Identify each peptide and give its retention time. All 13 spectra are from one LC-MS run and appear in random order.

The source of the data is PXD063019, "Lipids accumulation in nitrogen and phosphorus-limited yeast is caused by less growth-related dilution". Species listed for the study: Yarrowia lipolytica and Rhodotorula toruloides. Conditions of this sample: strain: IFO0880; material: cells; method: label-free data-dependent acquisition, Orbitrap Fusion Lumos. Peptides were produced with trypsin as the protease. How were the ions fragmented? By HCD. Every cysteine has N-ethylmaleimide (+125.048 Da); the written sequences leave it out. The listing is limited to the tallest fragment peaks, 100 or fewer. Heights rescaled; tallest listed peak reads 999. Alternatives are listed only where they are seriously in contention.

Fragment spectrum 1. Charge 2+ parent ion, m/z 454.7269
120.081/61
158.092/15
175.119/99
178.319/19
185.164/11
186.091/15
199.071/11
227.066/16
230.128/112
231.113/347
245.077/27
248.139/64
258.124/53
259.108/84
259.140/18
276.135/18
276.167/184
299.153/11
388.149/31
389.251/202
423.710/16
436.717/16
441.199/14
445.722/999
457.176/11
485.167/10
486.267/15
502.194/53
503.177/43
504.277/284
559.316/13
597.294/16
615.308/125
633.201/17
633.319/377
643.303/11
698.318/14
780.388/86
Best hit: QFEDLTR
ID confidence: 99%
Next best: none in contention
Fragment assignments:
| m/z | ion |
|---|---|
| 445.722 | parent-H2O++ |
| 633.319 | y_5 |
| 504.277 | y_4 |
| 389.251 | y_3 |
| 276.167 | y_2 |
| 615.308 | y_5-H2O |
| 175.119 | y_1 |
| 780.388 | y_6 |
| 259.108 | b_2-NH3 |
| 248.139 | a_2 |
| 120.081 | imm. F |
| 258.124 | b_2-H2O |
| 502.194 | b_4-H2O |
| 503.177 | b_4-NH3 |
| 388.149 | b_3-NH3 |
| 245.077 | int ED |
| 259.140 | y_2-NH3 |
| 276.135 | b_2 |
| 227.066 | int ED-H2O |
| 486.267 | y_4-H2O |
| 158.092 | y_1-NH3 |
Retention time: 35.5 min

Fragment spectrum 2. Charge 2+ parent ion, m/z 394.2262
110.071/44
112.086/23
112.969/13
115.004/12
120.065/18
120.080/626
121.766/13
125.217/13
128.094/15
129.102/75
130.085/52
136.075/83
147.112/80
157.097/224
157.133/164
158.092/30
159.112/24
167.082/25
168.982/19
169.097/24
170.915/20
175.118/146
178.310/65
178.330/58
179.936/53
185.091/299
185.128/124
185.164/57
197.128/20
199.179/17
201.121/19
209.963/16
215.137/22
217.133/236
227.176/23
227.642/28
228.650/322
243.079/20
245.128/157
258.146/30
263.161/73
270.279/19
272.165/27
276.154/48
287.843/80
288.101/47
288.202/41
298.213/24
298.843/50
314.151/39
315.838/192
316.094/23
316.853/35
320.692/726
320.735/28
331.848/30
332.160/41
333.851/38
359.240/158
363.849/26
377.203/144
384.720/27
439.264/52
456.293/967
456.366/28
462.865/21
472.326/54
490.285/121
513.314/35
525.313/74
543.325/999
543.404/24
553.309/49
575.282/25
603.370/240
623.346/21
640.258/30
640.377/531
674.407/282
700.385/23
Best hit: FPSPALR
ID confidence: 99%
Next best: none in contention
Fragment assignments:
| m/z | ion |
|---|---|
| 543.325 | y_5 |
| 456.293 | y_4 |
| 320.692 | y_6++ |
| 120.080 | imm. F |
| 640.377 | y_6 |
| 228.650 | y_4++ |
| 185.091 | int PS |
| 217.133 | a_2 |
| 157.097 | int PS-CO |
| 157.133 | int AL-CO |
| 359.240 | y_3 |
| 245.128 | b_2 |
| 175.118 | y_1 |
| 185.128 | int AL |
| 525.313 | y_5-H2O |
| 263.161 | y_5-H2O++ |
| 439.264 | y_4-NH3 |
| 332.160 | b_3 |
| 288.202 | y_2 |
| 314.151 | b_3-H2O |
| 158.092 | y_1-NH3 |
| 272.165 | y_5++ |
| 167.082 | int PS-H2O |
| 169.097 | int PA |
| 112.086 | imm. R-NH3 |
| 623.346 | y_6-NH3 |
Retention time: 42.6 min

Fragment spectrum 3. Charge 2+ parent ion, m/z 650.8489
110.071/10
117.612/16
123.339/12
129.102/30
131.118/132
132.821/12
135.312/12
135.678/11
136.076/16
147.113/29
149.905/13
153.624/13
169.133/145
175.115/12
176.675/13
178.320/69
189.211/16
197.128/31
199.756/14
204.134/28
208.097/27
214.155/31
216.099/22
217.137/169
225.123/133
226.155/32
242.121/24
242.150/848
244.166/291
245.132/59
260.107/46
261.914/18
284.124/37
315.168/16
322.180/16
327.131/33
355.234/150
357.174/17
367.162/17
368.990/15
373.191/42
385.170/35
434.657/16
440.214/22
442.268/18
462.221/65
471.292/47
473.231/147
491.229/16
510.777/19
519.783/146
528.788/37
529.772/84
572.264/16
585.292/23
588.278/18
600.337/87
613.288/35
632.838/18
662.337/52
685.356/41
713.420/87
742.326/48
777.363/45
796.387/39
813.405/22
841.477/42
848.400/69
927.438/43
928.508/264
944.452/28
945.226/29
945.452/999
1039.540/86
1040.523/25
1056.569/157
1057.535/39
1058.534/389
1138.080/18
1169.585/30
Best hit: LMQSQLENIPK
ID confidence: 99%
Next best: none in contention
Fragment assignments:
| m/z | ion |
|---|---|
| 244.166 | y_2 |
| 928.508 | y_8 |
| 217.137 | a_2 |
| 1056.569 | y_9 |
| 519.783 | y_9-H2O++ |
| 713.420 | y_6 |
| 600.337 | y_5 |
| 245.132 | b_2 |
| 471.292 | y_4 |
| 841.477 | y_7 |
| 373.191 | b_3 |
| 1057.535 | b_9 |
| 528.788 | y_9++ |
| 226.155 | y_2-H2O |
| 129.102 | y_1-H2O |
| 147.113 | y_1 |
| 944.452 | b_8 |
| 588.278 | b_5 |
| 357.174 | int LEN |
Likely co-fragmented peptide: LQLPADTVEEGK (2+, m/z 650.34): y_2 204.134, b_2 242.150, b_3 355.234, y_4 462.221, y_6 662.337, y_7 777.363, y_8 848.400, y_9 945.452, y_10 1058.534
Retention time: 48.1 min

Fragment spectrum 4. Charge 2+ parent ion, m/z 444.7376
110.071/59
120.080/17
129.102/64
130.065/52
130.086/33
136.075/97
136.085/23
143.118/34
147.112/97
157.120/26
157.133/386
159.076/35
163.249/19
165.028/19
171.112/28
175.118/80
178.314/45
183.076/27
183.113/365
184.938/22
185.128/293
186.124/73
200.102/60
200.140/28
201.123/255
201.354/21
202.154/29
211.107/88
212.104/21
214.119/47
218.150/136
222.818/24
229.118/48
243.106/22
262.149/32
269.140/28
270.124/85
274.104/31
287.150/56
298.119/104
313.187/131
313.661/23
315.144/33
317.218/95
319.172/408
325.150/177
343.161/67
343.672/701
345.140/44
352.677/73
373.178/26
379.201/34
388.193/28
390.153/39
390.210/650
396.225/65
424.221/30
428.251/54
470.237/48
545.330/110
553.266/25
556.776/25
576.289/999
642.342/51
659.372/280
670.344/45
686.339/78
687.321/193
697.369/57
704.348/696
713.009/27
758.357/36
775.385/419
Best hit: LAQWAGSR
ID confidence: 99%
Next best: none in contention
Fragment assignments:
| m/z | ion |
|---|---|
| 576.289 | y_5 |
| 343.672 | y_6-H2O++ |
| 704.348 | y_6 |
| 390.210 | y_4 |
| 775.385 | y_7 |
| 319.172 | y_3 |
| 157.133 | a_2 |
| 185.128 | b_2 |
| 687.321 | y_6-NH3 |
| 313.187 | b_3 |
| 175.118 | y_1 |
| 686.339 | y_6-H2O |
| 352.677 | y_6++ |
| 200.102 | int AQ |
| 287.150 | int QW-CO |
| 758.357 | y_7-NH3 |
| 315.144 | int QW |
| 262.149 | y_2 |
| 388.193 | y_7++ |
Retention time: 28.3 min

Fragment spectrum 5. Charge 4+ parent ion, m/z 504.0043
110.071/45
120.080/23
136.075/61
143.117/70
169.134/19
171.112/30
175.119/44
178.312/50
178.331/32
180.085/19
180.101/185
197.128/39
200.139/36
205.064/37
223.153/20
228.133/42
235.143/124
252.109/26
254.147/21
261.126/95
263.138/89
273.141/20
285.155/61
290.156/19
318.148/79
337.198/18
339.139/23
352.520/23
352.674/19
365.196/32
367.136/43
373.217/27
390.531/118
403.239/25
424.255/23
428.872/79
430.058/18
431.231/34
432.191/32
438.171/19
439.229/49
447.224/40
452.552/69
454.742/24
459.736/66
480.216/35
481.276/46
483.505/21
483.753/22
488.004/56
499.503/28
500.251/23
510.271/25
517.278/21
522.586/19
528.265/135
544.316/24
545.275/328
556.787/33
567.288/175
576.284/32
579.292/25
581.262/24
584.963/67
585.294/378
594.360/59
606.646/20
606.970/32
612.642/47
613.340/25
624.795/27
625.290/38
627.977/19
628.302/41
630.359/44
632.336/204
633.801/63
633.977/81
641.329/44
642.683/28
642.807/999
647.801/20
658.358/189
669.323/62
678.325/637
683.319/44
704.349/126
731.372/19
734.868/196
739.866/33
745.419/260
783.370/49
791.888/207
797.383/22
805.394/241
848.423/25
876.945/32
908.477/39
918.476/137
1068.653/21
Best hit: IM[+15.9949]GLNLADGGHLTHGAYTR
ID confidence: 99%
Next best: none in contention
Fragment assignments:
| m/z | ion |
|---|---|
| 642.807 | y_12++ |
| 678.325 | y_13++ |
| 585.294 | y_11++ |
| 545.275 | b_5 |
| 805.394 | y_7 |
| 791.888 | y_15++ |
| 734.868 | y_14++ |
| 658.358 | b_6 |
| 567.288 | y_5 |
| 918.476 | y_8 |
| 528.265 | y_9++ |
| 704.349 | y_6 |
| 390.531 | y_11+++ |
| 261.126 | b_2 |
| 633.977 | y_18+++ |
| 318.148 | b_3 |
| 428.872 | y_12+++ |
| 143.117 | int GL-CO |
| 452.552 | y_13+++ |
| 584.963 | y_17+++ |
| 459.736 | y_8++ |
| 633.801 | y_12-H2O++ |
| 669.323 | y_13-H2O++ |
| 136.075 | imm. Y |
| 285.155 | int GLN |
| 594.360 | b_6-CH4SO |
| 488.004 | parent-CH4SO++++ |
| 783.370 | y_15-NH3++ |
| 439.229 | y_3 |
| 481.276 | b_5-CH4SO |
| 110.071 | imm. H |
| 175.119 | y_1 |
| 641.329 | b_6-NH3 |
| 630.359 | a_6 |
| 367.136 | int DGGH |
| 228.133 | int LN |
| 197.128 | b_2-CH4SO |
| 205.064 | int M[+15.9949]G |
| 200.139 | int LN-CO |
| 431.231 | b_4 |
| 556.787 | y_10++ |
| 576.284 | y_11-H2O++ |
| 876.945 | y_17++ |
| 432.191 | int M[+15.9949]GLN |
| 171.112 | int GL |
| 499.503 | parent-H2O++++ |
| 252.109 | int GGH |
| 403.239 | a_4 |
| 510.271 | y_4 |
| 848.423 | y_16++ |
| 352.520 | y_9+++ |
| 517.278 | a_5 |
| 290.156 | a_3 |
| 352.674 | y_6++ |
Retention time: 47.9 min

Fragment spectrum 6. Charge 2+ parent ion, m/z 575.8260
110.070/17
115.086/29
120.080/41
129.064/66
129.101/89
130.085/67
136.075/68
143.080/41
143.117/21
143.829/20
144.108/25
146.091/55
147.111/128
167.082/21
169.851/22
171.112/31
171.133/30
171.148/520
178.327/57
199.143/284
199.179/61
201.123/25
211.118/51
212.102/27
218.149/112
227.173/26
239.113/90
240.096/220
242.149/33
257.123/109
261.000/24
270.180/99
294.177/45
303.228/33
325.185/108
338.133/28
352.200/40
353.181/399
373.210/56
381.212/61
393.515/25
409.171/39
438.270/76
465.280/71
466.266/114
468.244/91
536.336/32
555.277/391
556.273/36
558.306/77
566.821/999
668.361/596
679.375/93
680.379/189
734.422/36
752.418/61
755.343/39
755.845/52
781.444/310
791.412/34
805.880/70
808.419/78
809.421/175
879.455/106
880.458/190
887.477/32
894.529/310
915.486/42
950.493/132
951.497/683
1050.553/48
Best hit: QQLIISSYAK
ID confidence: 99%
Next best: none in contention
Fragment assignments:
| m/z | ion |
|---|---|
| 566.821 | parent-H2O++ |
| 668.361 | y_6 |
| 353.181 | b_3-NH3 |
| 555.277 | y_5 |
| 781.444 | y_7 |
| 894.529 | y_8 |
| 240.096 | b_2-NH3 |
| 147.111 | y_1 |
| 466.266 | b_4-NH3 |
| 218.149 | y_2 |
| 257.123 | b_2 |
| 468.244 | y_4 |
| 239.113 | b_2-H2O |
| 129.101 | y_1-H2O |
| 465.280 | b_4-H2O |
| 136.075 | imm. Y |
| 130.085 | y_1-NH3 |
| 381.212 | y_3 |
| 199.179 | int LI-CO |
| 752.418 | b_7-H2O |
| 915.486 | b_8-H2O |
| 352.200 | b_3-H2O |
| 409.171 | int SSYA |
| 242.149 | int QL |
| 338.133 | int SSY |
| 227.173 | int LI |
| 201.123 | y_2-NH3 |
Likely co-fragmented peptide: VVAAEGSGALFK (2+, m/z 574.82): b_2 199.143, b_3 270.180, y_7 679.375, y_8 808.419, y_9 879.455, y_10 950.493
Retention time: 47.4 min

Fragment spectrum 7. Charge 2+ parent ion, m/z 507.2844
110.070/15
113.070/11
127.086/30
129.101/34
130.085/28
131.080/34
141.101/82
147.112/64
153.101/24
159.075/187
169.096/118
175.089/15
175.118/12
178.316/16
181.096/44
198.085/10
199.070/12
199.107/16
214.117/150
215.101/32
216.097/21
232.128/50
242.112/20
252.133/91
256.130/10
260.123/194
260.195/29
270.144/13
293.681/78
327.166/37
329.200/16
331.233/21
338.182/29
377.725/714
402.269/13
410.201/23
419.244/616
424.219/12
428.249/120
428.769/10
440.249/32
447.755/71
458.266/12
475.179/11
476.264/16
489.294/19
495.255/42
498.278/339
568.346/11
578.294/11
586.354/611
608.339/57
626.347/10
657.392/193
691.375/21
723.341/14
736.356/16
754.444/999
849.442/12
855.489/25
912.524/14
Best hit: TGTPAPSAALK
ID confidence: 99%
Next best: none in contention
Fragment assignments:
| m/z | ion |
|---|---|
| 754.444 | y_8 |
| 377.725 | y_8++ |
| 419.244 | y_9-H2O++ |
| 586.354 | y_6 |
| 498.278 | parent-H2O++ |
| 260.123 | b_3 |
| 657.392 | y_7 |
| 159.075 | b_2 |
| 428.249 | y_9++ |
| 169.096 | int PA |
| 252.133 | int TPA-H2O |
| 141.101 | int PA-CO |
| 293.681 | y_6++ |
| 447.755 | y_10-H2O++ |
| 147.112 | y_1 |
| 232.128 | a_3 |
| 181.096 | int TP-H2O |
| 495.255 | int PAPSAA |
| 327.166 | int GTPA |
| 129.101 | y_1-H2O |
| 131.080 | a_2 |
| 440.249 | int PSAAL |
| 260.195 | y_2 |
| 130.085 | y_1-NH3 |
| 855.489 | y_9 |
| 410.201 | b_5-H2O |
| 331.233 | y_3 |
| 242.112 | b_3-H2O |
| 329.200 | y_7++ |
| 736.356 | b_9-H2O |
| 199.107 | int TP |
| 270.144 | int TPA |
| 402.269 | y_4 |
| 849.442 | b_10-H2O |
| 424.219 | int PAPSA |
| 568.346 | y_6-H2O |
| 256.130 | int GTP |
Retention time: 30.1 min

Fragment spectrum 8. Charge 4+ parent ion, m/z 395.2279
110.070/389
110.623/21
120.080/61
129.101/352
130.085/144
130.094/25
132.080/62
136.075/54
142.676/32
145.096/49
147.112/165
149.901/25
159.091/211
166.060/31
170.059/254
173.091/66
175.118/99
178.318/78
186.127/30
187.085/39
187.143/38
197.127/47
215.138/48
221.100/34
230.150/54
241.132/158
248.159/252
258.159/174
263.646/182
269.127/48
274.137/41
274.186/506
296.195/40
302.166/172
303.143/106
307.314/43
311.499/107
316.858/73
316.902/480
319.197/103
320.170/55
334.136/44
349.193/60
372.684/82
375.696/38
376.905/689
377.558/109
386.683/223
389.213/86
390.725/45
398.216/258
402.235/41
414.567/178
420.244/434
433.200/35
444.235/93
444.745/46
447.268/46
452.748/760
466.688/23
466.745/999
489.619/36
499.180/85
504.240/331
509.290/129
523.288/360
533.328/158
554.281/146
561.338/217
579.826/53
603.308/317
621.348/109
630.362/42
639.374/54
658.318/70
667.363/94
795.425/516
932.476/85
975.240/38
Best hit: YRPHIQHLLTATK
ID confidence: 99%
Next best: none in contention
Fragment assignments:
| m/z | ion |
|---|---|
| 466.745 | b_7++ |
| 795.425 | b_6 |
| 420.244 | y_4 |
| 110.070 | imm. H |
| 523.288 | b_8++ |
| 129.101 | y_1-H2O |
| 398.216 | b_6++ |
| 248.159 | y_2 |
| 258.159 | y_5-H2O++ |
| 147.112 | y_1 |
| 533.328 | y_5 |
| 554.281 | b_4 |
| 130.085 | y_1-NH3 |
| 621.348 | b_10-H2O++ |
| 311.499 | b_7+++ |
| 303.143 | b_2-NH3 |
| 319.197 | y_3 |
| 667.363 | b_5 |
| 389.213 | b_6-H2O++ |
| 932.476 | b_7 |
| 173.091 | int TA |
| 349.193 | b_8+++ |
| 320.170 | b_2 |
| 639.374 | a_5 |
| 230.150 | y_2-H2O |
| 136.075 | imm. Y |
| 579.826 | b_9++ |
| 145.096 | int TA-CO |
| 215.138 | int LT |
| 197.127 | int LT-H2O |
| 390.725 | parent-H2O++++ |
| 402.235 | y_4-H2O |
| 274.137 | int TAT |
| 187.143 | int LT-CO |
Retention time: 32.4 min

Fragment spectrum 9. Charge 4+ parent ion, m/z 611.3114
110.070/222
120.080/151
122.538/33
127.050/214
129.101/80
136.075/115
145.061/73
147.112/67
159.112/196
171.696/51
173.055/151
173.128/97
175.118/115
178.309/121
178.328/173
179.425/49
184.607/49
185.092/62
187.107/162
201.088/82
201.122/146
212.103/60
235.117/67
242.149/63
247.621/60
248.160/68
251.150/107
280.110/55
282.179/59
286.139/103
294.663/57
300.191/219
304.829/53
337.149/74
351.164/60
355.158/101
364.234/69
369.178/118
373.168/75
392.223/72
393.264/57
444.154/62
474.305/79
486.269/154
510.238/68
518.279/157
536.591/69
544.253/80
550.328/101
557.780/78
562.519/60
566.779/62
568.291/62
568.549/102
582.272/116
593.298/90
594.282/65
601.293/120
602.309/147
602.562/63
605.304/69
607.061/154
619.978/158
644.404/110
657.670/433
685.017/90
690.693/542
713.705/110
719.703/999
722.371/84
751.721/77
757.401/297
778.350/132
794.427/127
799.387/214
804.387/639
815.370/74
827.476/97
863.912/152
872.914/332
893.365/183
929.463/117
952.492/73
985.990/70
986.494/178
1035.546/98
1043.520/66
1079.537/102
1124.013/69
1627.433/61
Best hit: GDLSVLIHPNTHDSELLDHTTK
ID confidence: 99%
Next best: none in contention
Fragment assignments:
| m/z | ion |
|---|---|
| 719.703 | y_19+++ |
| 804.387 | y_14++ |
| 690.693 | y_18+++ |
| 657.670 | y_17+++ |
| 872.914 | y_15++ |
| 757.401 | y_20+++ |
| 110.070 | imm. H |
| 300.191 | int LSV |
| 799.387 | b_15-H2O++ |
| 159.112 | int SV-CO |
| 187.107 | int SV |
| 619.978 | y_16+++ |
| 486.269 | y_4 |
| 607.061 | parent-NH3++++ |
| 863.912 | y_15-H2O++ |
| 173.055 | b_2 |
| 201.122 | int LS |
| 601.293 | y_5 |
| 929.463 | y_16++ |
| 582.272 | y_15+++ |
| 251.150 | int IH |
| 286.139 | b_3 |
| 355.158 | b_4-H2O |
| 1035.546 | y_18++ |
| 827.476 | y_7 |
| 173.128 | int LS-CO |
| 129.101 | y_1-H2O |
| 373.168 | b_4 |
| 145.061 | a_2 |
| 985.990 | y_17++ |
| 364.234 | int LIH |
| 536.591 | y_14+++ |
| 248.160 | y_2 |
| 235.117 | int HP |
| 147.112 | y_1 |
| 1043.520 | y_9 |
| 212.103 | int PN |
| 282.179 | int LSV-H2O |
Retention time: 58.1 min

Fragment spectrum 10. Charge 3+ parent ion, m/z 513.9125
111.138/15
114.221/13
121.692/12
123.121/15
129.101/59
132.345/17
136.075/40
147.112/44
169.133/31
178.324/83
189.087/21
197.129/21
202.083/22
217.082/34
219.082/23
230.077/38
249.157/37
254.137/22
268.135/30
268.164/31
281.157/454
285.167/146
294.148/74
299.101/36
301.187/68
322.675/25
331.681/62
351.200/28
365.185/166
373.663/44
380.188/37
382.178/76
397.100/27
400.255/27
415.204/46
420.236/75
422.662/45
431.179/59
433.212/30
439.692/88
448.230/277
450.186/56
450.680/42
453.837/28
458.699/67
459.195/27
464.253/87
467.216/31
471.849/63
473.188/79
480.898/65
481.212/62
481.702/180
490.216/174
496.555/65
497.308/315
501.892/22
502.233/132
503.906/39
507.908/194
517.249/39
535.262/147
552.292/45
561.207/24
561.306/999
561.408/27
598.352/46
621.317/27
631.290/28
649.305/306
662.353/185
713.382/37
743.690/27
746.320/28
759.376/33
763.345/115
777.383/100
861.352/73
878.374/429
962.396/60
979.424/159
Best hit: RQYSNNDTPVAM[+15.9949]K
ID confidence: 99%
Next best: none in contention
Fragment assignments:
| m/z | ion |
|---|---|
| 561.306 | y_5 |
| 281.157 | y_5++ |
| 878.374 | b_7 |
| 497.308 | y_5-CH4SO |
| 649.305 | b_5 |
| 448.230 | b_3 |
| 507.908 | parent-H2O+++ |
| 662.353 | y_6 |
| 481.702 | b_8-NH3++ |
| 490.216 | b_8++ |
| 365.185 | y_3 |
| 979.424 | b_8 |
| 535.262 | b_4 |
| 285.167 | b_2 |
| 763.345 | b_6 |
| 777.383 | y_7 |
| 439.692 | b_7++ |
| 464.253 | y_4 |
| 382.178 | b_6++ |
| 420.236 | a_3 |
| 294.148 | y_2 |
| 861.352 | b_7-NH3 |
| 301.187 | y_3-CH4SO |
| 481.212 | b_8-H2O++ |
| 331.681 | y_6++ |
| 962.396 | b_8-NH3 |
| 431.179 | b_7-NH3++ |
| 129.101 | y_1-H2O |
| 598.352 | y_6-CH4SO |
| 415.204 | int PVAM[+15.9949] |
| 147.112 | y_1 |
| 373.663 | b_6-NH3++ |
| 136.075 | imm. Y |
| 517.249 | b_4-H2O |
| 230.077 | int ND |
| 380.188 | y_7-H2O++ |
| 713.382 | y_7-CH4SO |
| 249.157 | y_5-CH4SO++ |
| 217.082 | int DT |
| 759.376 | y_7-H2O |
| 268.164 | int PVA |
| 169.133 | int PV-CO |
| 268.135 | b_4++ |
| 746.320 | b_6-NH3 |
| 631.290 | b_5-H2O |
| 400.255 | y_4-CH4SO |
| 322.675 | y_6-H2O++ |
| 219.082 | int AM[+15.9949] |
| 202.083 | int SN |
| 189.087 | int DT-CO |
| 197.129 | int PV |
Retention time: 16.6 min

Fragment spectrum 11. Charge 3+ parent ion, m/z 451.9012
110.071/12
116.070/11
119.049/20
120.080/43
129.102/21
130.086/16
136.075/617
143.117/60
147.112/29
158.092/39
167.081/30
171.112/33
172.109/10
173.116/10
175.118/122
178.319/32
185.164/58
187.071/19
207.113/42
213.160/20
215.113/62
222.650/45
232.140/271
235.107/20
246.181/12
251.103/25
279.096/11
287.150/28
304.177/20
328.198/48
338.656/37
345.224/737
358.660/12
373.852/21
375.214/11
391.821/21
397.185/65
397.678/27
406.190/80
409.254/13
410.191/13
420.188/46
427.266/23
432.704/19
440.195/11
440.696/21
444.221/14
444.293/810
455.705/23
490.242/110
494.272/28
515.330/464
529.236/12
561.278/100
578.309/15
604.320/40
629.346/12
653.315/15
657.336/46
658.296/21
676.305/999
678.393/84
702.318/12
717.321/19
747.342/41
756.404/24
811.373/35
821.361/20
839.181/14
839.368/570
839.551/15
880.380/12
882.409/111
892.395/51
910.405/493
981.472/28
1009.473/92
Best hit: FRADADYAVLGR
ID confidence: 99%
Next best: none in contention
Fragment assignments:
| m/z | ion |
|---|---|
| 676.305 | b_6 |
| 444.293 | y_4 |
| 345.224 | y_3 |
| 136.075 | imm. Y |
| 839.368 | b_7 |
| 910.405 | b_8 |
| 515.330 | y_5 |
| 232.140 | y_2 |
| 175.118 | y_1 |
| 882.409 | a_8 |
| 490.242 | b_4 |
| 561.278 | b_5 |
| 1009.473 | b_9 |
| 678.393 | y_6 |
| 215.113 | y_2-NH3 |
| 143.117 | int AV-CO |
| 185.164 | int VL-CO |
| 892.395 | b_8-H2O |
| 328.198 | y_3-NH3 |
| 420.188 | b_7++ |
| 222.650 | y_4++ |
| 120.080 | imm. F |
| 207.113 | int YA-CO |
| 158.092 | y_1-NH3 |
| 338.656 | b_6++ |
| 811.373 | a_7 |
| 171.112 | int AV |
| 287.150 | b_2-NH3 |
| 251.103 | int DY-CO |
| 427.266 | y_4-NH3 |
| 455.705 | b_8++ |
| 658.296 | b_6-H2O |
| 821.361 | b_7-H2O |
| 235.107 | int YA |
| 213.160 | int VL |
| 304.177 | b_2 |
| 187.071 | int AD |
| 375.214 | b_3 |
| 279.096 | int DY |
| 173.116 | y_3++ |
Retention time: 46.9 min

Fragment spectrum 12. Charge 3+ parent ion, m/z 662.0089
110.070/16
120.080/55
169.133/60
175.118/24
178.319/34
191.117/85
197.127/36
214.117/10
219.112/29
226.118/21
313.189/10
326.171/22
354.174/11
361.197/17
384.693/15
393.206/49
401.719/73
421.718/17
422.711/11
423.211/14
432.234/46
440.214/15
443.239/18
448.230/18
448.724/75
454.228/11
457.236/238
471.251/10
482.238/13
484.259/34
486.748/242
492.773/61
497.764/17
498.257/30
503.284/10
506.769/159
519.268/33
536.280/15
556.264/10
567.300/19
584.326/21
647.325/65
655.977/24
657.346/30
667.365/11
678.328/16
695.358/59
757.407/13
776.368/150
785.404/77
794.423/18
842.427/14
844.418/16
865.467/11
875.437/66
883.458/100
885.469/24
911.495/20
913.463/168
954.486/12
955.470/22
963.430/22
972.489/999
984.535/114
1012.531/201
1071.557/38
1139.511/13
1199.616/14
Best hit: AFGRPQQQVPVEQSAWR
ID confidence: 99%
Next best: none in contention
Fragment assignments:
| m/z | ion |
|---|---|
| 972.489 | y_8 |
| 486.748 | y_8++ |
| 457.236 | b_8++ |
| 1012.531 | b_9 |
| 913.463 | b_8 |
| 506.769 | b_9++ |
| 776.368 | y_6 |
| 984.535 | a_9 |
| 883.458 | y_15++ |
| 191.117 | a_2 |
| 785.404 | b_7 |
| 448.724 | b_8-NH3++ |
| 875.437 | y_7 |
| 647.325 | y_5 |
| 169.133 | int VP-CO |
| 120.080 | imm. F |
| 393.206 | b_7++ |
| 432.234 | b_4 |
| 1071.557 | y_9 |
| 197.127 | int VP |
| 519.268 | y_4 |
| 498.257 | b_9-NH3++ |
| 657.346 | b_6 |
| 219.112 | b_2 |
| 885.469 | a_8 |
| 175.118 | y_1 |
| 326.171 | int PVE |
| 955.470 | y_8-NH3 |
| 226.118 | int PQ |
| 448.230 | b_8-H2O++ |
| 361.197 | y_2 |
| 497.764 | b_9-H2O++ |
| 384.693 | b_7-NH3++ |
| 536.280 | y_9++ |
| 1199.616 | y_10 |
| 482.238 | int PQQQ |
| 757.407 | a_7 |
| 954.486 | y_8-H2O |
| 454.228 | int PVEQ |
Retention time: 45.1 min

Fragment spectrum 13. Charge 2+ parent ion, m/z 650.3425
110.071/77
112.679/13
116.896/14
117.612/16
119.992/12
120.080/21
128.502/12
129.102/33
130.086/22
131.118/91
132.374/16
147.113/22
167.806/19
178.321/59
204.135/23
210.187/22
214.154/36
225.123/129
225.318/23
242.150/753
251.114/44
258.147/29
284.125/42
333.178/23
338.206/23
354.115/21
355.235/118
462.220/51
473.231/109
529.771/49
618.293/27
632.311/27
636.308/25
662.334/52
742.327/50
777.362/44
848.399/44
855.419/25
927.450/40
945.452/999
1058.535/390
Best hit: LQLPADTVEEGK
ID confidence: 99%
Next best: none in contention
Fragment assignments:
| m/z | ion |
|---|---|
| 945.452 | y_9 |
| 242.150 | b_2 |
| 1058.535 | y_10 |
| 225.123 | b_2-NH3 |
| 355.235 | b_3 |
| 473.231 | y_9++ |
| 662.334 | y_6 |
| 462.220 | y_4 |
| 529.771 | y_10++ |
| 848.399 | y_8 |
| 777.362 | y_7 |
| 284.125 | int PAD |
| 927.450 | y_9-H2O |
| 214.154 | a_2 |
| 129.102 | y_1-H2O |
| 333.178 | y_3 |
| 204.135 | y_2 |
| 338.206 | b_3-NH3 |
| 147.113 | y_1 |
| 130.086 | y_1-NH3 |
Retention time: 47.8 min